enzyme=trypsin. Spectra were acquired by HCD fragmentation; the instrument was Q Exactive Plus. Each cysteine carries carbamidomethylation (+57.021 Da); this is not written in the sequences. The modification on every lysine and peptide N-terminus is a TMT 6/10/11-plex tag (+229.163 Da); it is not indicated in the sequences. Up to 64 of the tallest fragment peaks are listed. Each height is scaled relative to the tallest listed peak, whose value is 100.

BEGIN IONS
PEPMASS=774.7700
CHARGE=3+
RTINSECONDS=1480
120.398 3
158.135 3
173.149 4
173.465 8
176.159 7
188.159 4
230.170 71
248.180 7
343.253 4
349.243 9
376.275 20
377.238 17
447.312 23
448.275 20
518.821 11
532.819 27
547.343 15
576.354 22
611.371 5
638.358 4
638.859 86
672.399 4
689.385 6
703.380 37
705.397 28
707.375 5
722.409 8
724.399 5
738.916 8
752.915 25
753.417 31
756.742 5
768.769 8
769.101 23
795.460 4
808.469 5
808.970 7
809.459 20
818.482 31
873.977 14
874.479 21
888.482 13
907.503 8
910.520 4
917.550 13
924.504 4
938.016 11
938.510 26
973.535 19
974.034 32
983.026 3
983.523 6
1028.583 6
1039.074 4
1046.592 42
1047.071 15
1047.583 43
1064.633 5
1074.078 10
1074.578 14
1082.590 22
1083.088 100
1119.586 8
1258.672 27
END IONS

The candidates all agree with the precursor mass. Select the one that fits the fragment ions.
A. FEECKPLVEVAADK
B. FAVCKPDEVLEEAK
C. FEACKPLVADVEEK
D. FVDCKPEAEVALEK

B, namely FAVCKPDEVLEEAK. Matched b and y ions per candidate: 4 for A, 23 for B, 4 for C and 6 for D.

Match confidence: 0.99
Annotation:
376.28 y1 +K
447.31 y2 +A
576.35 y3 +E
705.40 y4 +E
818.48 y5 +L
917.55 y6 +V
1046.59 y7 +E
1258.67 y9 +PD
808.47 y10 2+ +K
888.48 y11 2+ +C
938.02 y12 2+ +V
973.54 y13 2+ +A
377.24 b1 +F
448.28 b2 +A
547.34 b3 +V
707.38 b4 +C
1064.63 b5 +K
532.82 b5 2+
638.86 b7 2+ +PD
703.38 b8 2+ +E
752.92 b9 2+ +V
809.46 b10 2+ +L
873.98 b11 2+ +E
1028.58 y7-H2O
349.24 a1
768.77 parent-H2O 3+
769.10 parent-NH3 3+
230.17 tag ion
753.42 b9 2+ isotope
808.97 y10 2+ isotope
874.48 b11 2+ isotope
974.03 y13 2+ isotope